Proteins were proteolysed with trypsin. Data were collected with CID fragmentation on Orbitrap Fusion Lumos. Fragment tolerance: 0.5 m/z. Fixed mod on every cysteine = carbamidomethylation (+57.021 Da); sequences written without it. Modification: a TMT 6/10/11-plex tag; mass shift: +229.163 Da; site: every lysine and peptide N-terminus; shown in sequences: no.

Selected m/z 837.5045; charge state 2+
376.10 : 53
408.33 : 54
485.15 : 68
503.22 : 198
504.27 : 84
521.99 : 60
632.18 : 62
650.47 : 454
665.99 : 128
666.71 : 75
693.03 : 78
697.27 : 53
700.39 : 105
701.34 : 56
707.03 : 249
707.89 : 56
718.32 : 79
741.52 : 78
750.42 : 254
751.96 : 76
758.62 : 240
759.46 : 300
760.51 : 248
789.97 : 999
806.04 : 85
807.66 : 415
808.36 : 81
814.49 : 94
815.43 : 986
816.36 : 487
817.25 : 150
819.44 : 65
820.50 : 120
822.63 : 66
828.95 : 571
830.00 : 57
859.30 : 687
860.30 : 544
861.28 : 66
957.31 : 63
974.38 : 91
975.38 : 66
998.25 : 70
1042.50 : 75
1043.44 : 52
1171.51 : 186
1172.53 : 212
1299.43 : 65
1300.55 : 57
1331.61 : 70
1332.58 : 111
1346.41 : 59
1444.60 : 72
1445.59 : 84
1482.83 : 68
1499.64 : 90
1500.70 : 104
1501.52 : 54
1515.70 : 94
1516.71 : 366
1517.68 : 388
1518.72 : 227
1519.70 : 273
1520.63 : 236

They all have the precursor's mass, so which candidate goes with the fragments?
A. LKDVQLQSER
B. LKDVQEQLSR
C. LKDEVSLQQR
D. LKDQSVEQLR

Candidate B.

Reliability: near certain
Explained peaks: {"y4-H2O": 485.15, "y4": 503.22, "y4 iso1": 504.27, "y5": 632.18, "b7²⁺": 650.47, "b2": 700.39, "b2 iso1": 701.34, "b8²⁺": 707.03, "b9²⁺": 750.42, "b3": 815.43, "b3 iso1": 816.36, "y7": 859.30, "y8-NH3": 957.31, "y8": 974.38, "y8 iso1": 975.38, "b5": 1042.50, "b5 iso1": 1043.44, "b6": 1171.51, "y9": 1331.61, "b9-NH3": 1482.83, "b9": 1499.64, "b9 iso1": 1500.70}